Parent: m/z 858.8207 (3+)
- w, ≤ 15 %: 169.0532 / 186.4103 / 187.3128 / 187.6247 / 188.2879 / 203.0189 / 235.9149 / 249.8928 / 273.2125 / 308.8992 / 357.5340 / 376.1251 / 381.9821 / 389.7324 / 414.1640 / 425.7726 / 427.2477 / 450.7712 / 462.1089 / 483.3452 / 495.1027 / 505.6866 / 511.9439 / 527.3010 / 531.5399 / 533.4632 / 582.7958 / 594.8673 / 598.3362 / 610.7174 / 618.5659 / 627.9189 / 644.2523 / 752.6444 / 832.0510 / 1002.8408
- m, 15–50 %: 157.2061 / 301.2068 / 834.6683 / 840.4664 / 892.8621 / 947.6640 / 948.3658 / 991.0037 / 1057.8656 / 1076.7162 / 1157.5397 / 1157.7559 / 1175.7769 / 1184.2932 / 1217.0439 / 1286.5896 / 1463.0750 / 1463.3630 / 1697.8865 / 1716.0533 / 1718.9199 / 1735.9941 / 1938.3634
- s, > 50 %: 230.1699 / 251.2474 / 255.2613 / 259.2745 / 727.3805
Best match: [TMT6plex]-APEAEISDDELVETLK[TMT6plex]K[TMT6plex] 99%
Modifications: a TMT 6/10/11-plex tag on the N-terminus, a TMT 6/10/11-plex tag on K16 and a TMT 6/10/11-plex tag on K17; Chemical formula: C105[13C]12H195N22[15N]3O38; Calculated mass: 2573.4408 Da; Bond coverage: 10 of 16; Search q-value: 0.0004; Order not shown by the fragments: P2-E3, S7-D9, T14-K17
Fragment matches:
mz,ion
230.1699,tag ion
273.2125,a1
301.2068,b1
527.3010,b3
598.3362,b4
727.3805,b5
840.4664,b6
947.6640,y4
1076.7162,y5
1157.5397,b9
1157.7559,y6-H2O
1175.7769,y6
1286.5896,b10

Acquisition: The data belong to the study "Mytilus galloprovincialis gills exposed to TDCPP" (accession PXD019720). Sample species: Mytilus galloprovincialis. Sample details: run type: fraction series; material: gills; mixed conditions: control, solvent control (acetone) and TDCPP 10 µg/L at 7 and 28 days; extract: high pH reversed-phase peptide fraction; fraction: fraction 3. Proteolytic enzyme: trypsin. Instrument for these spectra: LTQ Orbitrap Elite.